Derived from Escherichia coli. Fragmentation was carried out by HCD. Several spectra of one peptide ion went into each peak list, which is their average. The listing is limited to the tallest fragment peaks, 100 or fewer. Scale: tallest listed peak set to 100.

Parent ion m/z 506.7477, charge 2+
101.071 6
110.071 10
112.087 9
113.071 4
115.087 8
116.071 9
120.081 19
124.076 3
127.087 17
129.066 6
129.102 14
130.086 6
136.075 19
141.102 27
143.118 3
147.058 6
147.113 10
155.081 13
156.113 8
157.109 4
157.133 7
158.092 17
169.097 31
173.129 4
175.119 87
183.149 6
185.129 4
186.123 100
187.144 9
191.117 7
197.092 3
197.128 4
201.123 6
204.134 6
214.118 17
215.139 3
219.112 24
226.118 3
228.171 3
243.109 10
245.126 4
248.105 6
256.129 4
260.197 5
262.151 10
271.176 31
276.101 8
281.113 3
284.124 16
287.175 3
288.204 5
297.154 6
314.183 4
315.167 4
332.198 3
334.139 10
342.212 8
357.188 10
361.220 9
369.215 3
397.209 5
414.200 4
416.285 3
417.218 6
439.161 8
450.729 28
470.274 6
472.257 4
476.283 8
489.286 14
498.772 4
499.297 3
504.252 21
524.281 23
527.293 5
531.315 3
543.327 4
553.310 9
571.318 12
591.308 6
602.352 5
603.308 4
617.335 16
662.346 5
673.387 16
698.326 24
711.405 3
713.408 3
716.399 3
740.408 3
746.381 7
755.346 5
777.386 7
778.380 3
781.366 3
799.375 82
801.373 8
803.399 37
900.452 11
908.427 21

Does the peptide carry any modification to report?
Modified: yes (propionamide on C4).

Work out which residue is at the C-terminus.
R = arginine.

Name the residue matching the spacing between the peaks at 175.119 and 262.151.
gap=87.032; residue=serine (S); residue mass=87.032

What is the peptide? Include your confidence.
NVTC(+71.04)YVSR
Certainty: 0.99
Next best: -

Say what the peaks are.
112.087 [R-NH3 immonium], 136.075 [Y immonium], 157.109 [y1-H2O], 158.092 [y1-NH3], 175.119 [y1], 186.123 [a2], 197.092 [b2-NH3], 214.118 [b2], 245.126 [y2-NH3], 262.151 [y2], 297.154 [b3-H2O], 315.167 [b3], 361.220 [y3], 439.161 [int. TC(+71.04)Y], 524.281 [y4], 698.326 [y5], 781.366 [y6-H2O], 799.375 [y6]